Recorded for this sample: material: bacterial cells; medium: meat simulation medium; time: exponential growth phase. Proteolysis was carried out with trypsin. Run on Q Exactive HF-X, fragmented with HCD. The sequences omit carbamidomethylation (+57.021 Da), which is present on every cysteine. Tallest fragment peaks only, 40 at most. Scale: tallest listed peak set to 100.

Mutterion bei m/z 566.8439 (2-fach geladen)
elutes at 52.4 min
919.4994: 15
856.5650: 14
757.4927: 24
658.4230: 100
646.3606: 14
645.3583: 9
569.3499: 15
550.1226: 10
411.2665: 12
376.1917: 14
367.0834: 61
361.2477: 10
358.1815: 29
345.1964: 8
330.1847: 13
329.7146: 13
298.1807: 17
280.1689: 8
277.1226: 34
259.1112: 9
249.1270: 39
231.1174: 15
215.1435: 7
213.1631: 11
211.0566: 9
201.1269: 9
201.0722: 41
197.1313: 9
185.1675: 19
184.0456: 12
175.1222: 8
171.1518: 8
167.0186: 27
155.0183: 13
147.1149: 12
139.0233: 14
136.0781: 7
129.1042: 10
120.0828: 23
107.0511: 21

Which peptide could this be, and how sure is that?
EFVVPTVITK [firm]

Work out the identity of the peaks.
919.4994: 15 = unassigned
856.5650: 14 = y8
757.4927: 24 = y7
658.4230: 100 = y6
646.3606: 14 = unassigned
645.3583: 9 = unassigned
569.3499: 15 = unassigned
550.1226: 10 = unassigned
411.2665: 12 = int. PTVI
376.1917: 14 = b3
367.0834: 61 = unassigned
361.2477: 10 = y3
358.1815: 29 = b3-18
345.1964: 8 = unassigned
330.1847: 13 = unassigned
329.7146: 13 = y6^2+
298.1807: 17 = int. VPT
280.1689: 8 = int. VPT-18
277.1226: 34 = b2
259.1112: 9 = b2-18
249.1270: 39 = a2
231.1174: 15 = unassigned
215.1435: 7 = int. IT
213.1631: 11 = int. VI
211.0566: 9 = unassigned
201.1269: 9 = int. TV
201.0722: 41 = unassigned
197.1313: 9 = int. VP
185.1675: 19 = int. VI-28
184.0456: 12 = unassigned
175.1222: 8 = unassigned
171.1518: 8 = unassigned
167.0186: 27 = unassigned
155.0183: 13 = unassigned
147.1149: 12 = y1
139.0233: 14 = unassigned
136.0781: 7 = unassigned
129.1042: 10 = y1-18
120.0828: 23 = Imm-F
107.0511: 21 = unassigned

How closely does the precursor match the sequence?
The calculated value is m/z 566.8343, and the resulting error is +17.0 ppm.

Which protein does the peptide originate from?
2,3-bisphosphoglycerate-independent phosphoglycerate mutase (pgm, A0A2X0R8V4, Brochothrix thermosphacta), residues 231 to 240; number of other genes with the same peptide: 1.

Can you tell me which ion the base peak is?
The annotation at m/z 658.4230 is y6, which stands for the last 6 residues (PTVITK), charge 1+.

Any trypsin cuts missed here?
Missed sites: 0.